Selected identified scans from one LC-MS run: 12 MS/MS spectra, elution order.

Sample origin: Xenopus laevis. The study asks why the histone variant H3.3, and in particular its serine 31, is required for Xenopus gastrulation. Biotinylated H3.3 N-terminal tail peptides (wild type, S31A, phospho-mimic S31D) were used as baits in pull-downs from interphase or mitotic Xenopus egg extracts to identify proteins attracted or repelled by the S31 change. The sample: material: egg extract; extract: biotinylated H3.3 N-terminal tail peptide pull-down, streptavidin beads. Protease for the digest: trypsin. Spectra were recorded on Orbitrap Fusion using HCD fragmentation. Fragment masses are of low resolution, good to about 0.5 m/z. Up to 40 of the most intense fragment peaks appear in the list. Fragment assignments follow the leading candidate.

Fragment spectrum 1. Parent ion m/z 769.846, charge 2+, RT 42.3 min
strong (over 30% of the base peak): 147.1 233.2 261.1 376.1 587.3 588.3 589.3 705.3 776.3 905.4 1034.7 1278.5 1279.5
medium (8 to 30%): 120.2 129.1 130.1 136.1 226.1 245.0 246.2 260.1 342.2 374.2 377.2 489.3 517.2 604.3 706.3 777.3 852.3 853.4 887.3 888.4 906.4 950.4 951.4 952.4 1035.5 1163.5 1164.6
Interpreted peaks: {"y1-18": 129.1, "y1": 147.1, "a2": 233.2, "y2": 260.1, "b2": 261.1, "b3": 376.1, "y4": 489.3, "y5": 604.3, "y6": 705.3, "y6 iso1": 706.3, "y7": 776.3, "y7 iso1": 777.3, "y8": 905.4, "y8 iso1": 906.4, "y9": 1034.7, "y9 iso1": 1035.5, "y10": 1163.5, "y10 iso1": 1164.6, "y11": 1278.5}
Proposed sequence: FLDEEEATDNDLK
Estimated confidence: almost certain

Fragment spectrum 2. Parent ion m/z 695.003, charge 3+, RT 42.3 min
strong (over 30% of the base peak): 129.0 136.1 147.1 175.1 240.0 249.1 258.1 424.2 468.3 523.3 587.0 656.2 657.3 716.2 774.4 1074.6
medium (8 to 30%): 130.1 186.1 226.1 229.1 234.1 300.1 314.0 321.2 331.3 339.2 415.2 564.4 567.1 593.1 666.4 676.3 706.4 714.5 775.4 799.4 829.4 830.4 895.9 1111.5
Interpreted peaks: {"y1-18": 129.0, "y1": 147.1, "y2": 234.1, "b2": 258.1, "b3-18": 339.2, "y7^2+": 415.2, "b4-18": 468.3, "b6": 656.2, "y13^2+": 714.5, "y6": 716.2, "y15^2+": 799.4, "y7": 829.4}
Proposed sequence: EQVEAVNNAEGIIHDTESK
Estimated confidence: almost certain

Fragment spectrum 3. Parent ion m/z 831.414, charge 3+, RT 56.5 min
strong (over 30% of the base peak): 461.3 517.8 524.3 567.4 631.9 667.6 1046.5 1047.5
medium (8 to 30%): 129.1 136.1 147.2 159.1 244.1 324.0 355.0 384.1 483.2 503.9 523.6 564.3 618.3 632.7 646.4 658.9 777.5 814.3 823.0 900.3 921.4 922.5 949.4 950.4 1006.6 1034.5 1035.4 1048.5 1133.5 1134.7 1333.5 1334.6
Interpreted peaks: {"y1-18": 129.1, "y1": 147.2, "a2": 159.1, "b8^2+": 461.3, "b13^3+": 483.2, "b9^2+": 517.8, "y5": 564.3, "b10^2+": 567.4, "b11^2+": 631.9, "y6-17": 646.4, "b12^2+": 667.6, "y7 or y15-18^2+": 777.5, "b8": 921.4, "b8 iso1": 922.5, "y9": 949.4, "b9": 1034.5, "y10": 1046.5, "b10": 1133.5, "b12": 1333.5, "b12 iso1": 1334.6}
Proposed sequence: SVEMHHEALVEALPGDNVGFNVK
Estimated confidence: highly likely

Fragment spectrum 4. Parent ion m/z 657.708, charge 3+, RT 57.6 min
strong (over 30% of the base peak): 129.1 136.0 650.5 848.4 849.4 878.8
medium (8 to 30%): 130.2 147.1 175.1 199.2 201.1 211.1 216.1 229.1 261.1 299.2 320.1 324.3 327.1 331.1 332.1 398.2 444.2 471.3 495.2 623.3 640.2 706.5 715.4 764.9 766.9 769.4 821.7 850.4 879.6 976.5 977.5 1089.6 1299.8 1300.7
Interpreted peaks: {"immonium Y": 136.0, "y1": 175.1, "b2-17": 199.2, "b2": 216.1, "b3": 331.1, "b4": 444.2, "y4": 623.3, "y10^2+": 650.5, "y11^2+": 715.4, "y12^2+": 764.9, "b7": 769.4, "y6": 848.4, "y14^2+": 878.8, "y7": 976.5, "y8": 1089.6, "y10": 1299.8, "y10 iso1": 1300.7}
Proposed sequence: SKDIVEPLLKPQWYVR
Estimated confidence: almost certain

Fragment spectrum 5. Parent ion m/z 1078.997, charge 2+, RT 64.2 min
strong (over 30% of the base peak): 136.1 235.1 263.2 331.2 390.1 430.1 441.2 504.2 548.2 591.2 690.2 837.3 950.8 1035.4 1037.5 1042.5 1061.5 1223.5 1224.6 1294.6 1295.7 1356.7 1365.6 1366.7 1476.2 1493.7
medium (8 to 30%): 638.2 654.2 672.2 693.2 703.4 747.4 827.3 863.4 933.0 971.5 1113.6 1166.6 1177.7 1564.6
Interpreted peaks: {"a2": 235.1, "b2": 263.2, "y3": 390.1, "y4": 504.2, "y5": 591.2, "y6-18": 672.2, "y6": 690.2, "a8": 693.2, "b8-18": 703.4, "y15^2+": 747.4, "y7": 837.3, "b10": 863.4, "y9": 1037.5, "y10": 1166.6, "y11": 1223.5, "y12": 1294.6, "y12 iso1": 1295.7, "y13": 1365.6, "y13 iso1": 1366.7, "y15": 1493.7, "y16": 1564.6}
Proposed sequence: YVASGDAGAAAGESLFVSNHAY
Estimated confidence: almost certain

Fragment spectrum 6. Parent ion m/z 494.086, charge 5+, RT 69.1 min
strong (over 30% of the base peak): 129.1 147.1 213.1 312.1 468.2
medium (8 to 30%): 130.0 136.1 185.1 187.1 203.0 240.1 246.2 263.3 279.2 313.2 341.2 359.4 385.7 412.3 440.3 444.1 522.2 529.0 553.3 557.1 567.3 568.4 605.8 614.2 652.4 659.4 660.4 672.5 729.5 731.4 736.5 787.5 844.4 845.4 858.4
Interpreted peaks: {"y1-18": 129.1, "immonium Y": 136.1, "y1": 147.1, "y2": 246.2, "y3-18": 341.2, "y3": 359.4, "y4": 522.2, "b5": 553.3, "y16^3+": 605.8, "b6": 652.4, "y5": 659.4, "y12^2+": 672.5, "y13^2+": 736.5, "y6": 787.5, "y7": 858.4}
Proposed sequence: LKPDVVITEKGISDLAQHYLVK
Estimated confidence: almost certain

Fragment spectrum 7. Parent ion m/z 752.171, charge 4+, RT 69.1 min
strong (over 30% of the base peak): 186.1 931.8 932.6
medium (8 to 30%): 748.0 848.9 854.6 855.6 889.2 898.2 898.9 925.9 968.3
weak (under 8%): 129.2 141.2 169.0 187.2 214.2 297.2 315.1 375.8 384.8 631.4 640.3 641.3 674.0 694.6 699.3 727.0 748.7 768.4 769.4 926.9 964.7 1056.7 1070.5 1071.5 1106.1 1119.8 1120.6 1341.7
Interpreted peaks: {"y1-18": 129.2, "a2": 186.1, "b2": 214.2, "b3-18": 297.2, "b3": 315.1, "y6^2+": 384.8, "y5": 631.4, "p-18^4+": 748.0, "y6": 768.4, "y6 iso1": 769.4, "y22^3+ or y14^2+": 854.6, "y23^3+": 898.2, "y24-18^3+ or y24-17^3+": 925.9, "y24^3+": 931.8, "y25^3+": 964.7, "b20^2+": 1119.8}
Proposed sequence: NVTMPAVFRAPIRPDIVNFVHTNLRK
Estimated confidence: highly likely

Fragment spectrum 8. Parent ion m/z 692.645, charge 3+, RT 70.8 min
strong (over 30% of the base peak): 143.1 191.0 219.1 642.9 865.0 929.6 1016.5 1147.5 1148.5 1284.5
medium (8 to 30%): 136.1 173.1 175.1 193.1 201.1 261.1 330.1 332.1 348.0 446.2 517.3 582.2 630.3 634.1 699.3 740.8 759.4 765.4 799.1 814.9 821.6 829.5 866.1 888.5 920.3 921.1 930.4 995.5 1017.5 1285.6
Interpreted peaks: {"y1": 175.1, "a2": 191.0, "b2": 219.1, "b3-18": 330.1, "b3": 348.0, "y4": 446.2, "y5": 517.3, "y6": 630.3, "y11^2+": 642.9, "y12^2+": 699.3, "y7": 759.4, "y14^2+": 829.5, "y15^2+": 865.0, "y8": 888.5, "y16^2+": 929.6, "y9": 1016.5, "y9 iso1": 1017.5, "y10": 1147.5, "y10 iso1": 1148.5, "y11": 1284.5, "y11 iso1": 1285.6}
Proposed sequence: SMEAEMIHMQEELAAAER
Estimated confidence: almost certain

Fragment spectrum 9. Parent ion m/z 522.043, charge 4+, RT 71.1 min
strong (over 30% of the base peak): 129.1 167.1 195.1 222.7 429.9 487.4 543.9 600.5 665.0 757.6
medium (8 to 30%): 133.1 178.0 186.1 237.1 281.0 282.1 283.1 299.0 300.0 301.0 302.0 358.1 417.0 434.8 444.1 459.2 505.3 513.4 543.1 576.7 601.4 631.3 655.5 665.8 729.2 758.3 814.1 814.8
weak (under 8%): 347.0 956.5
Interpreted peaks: {"a2": 167.1, "b2": 195.1, "y3^2+": 222.7, "b3": 358.1, "y7^2+": 429.9, "y3 or b8^2+": 444.1, "b4": 459.2, "y8^2+": 487.4, "y13^3+": 505.3, "y14^3+": 543.1, "y9^2+": 543.9, "y15^3+": 576.7, "y10^2+": 600.5, "y16^3+": 631.3, "y11^2+": 665.0, "y12^2+": 729.2, "y13^2+": 757.6, "y14^2+": 814.1}
Proposed sequence: GHYTIGKELIDSVLDRIR
Estimated confidence: almost certain

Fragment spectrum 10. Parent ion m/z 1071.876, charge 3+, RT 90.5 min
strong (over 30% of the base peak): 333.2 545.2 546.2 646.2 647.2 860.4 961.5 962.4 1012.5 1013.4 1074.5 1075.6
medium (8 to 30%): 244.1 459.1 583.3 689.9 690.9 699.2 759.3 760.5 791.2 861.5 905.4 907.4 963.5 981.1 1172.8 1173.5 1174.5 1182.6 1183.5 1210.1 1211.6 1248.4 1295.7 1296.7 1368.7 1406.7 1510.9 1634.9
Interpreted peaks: {"y3": 333.2, "b4": 459.1, "y5": 545.2, "y5 iso1": 546.2, "y6": 646.2, "y6 iso1": 647.2, "b13^2+": 699.2, "y7": 759.3, "b15^2+": 791.2, "y8": 860.4, "y8 iso1": 861.5, "b17^2+": 905.4, "y9": 961.5, "b9": 1012.5, "b9 iso1": 1013.4, "y10": 1074.5, "y11": 1173.5, "b11": 1182.6, "b12": 1295.7, "b12 iso1": 1296.7, "a13": 1368.7}
Proposed sequence: TRSNPENNVGLITLANNCEVLTTLTPDTGR
Estimated confidence: almost certain

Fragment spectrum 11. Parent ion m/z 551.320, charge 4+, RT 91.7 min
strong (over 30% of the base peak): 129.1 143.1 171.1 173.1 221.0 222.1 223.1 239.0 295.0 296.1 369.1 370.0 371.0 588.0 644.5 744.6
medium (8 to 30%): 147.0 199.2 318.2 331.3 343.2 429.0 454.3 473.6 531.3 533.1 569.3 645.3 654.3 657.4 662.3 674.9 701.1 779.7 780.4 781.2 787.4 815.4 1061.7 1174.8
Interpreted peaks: {"y1-18": 129.1, "y1": 147.0, "a2": 173.1, "b5": 531.3, "y10^2+": 588.0, "y11^2+": 644.5, "y12^2+": 701.1, "y13^2+": 744.6, "y14^2+": 780.4, "y9": 1061.7, "y10": 1174.8}
Proposed sequence: SLQDSLASLILDTKDLTIKK
Estimated confidence: highly likely

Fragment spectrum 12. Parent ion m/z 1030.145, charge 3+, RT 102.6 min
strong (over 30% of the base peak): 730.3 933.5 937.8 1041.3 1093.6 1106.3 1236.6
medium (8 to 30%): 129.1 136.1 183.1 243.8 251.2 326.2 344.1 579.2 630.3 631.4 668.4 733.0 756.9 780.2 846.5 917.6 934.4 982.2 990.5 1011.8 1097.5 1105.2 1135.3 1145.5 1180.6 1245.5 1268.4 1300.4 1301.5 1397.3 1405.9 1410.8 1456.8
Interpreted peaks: {"a2": 251.2, "y6": 631.4, "y7": 730.3, "y20^3+": 780.2, "y24^3+": 937.8, "y9": 990.5, "y18^2+": 1041.3, "y19^2+": 1105.2, "b9-17": 1106.3, "y11": 1236.6, "y22^2+ or b22^2+": 1300.4, "y24^2+": 1405.9}
Proposed sequence: MFPIDFEKDDDTNFHMDFIVAASNLR
Estimated confidence: highly likely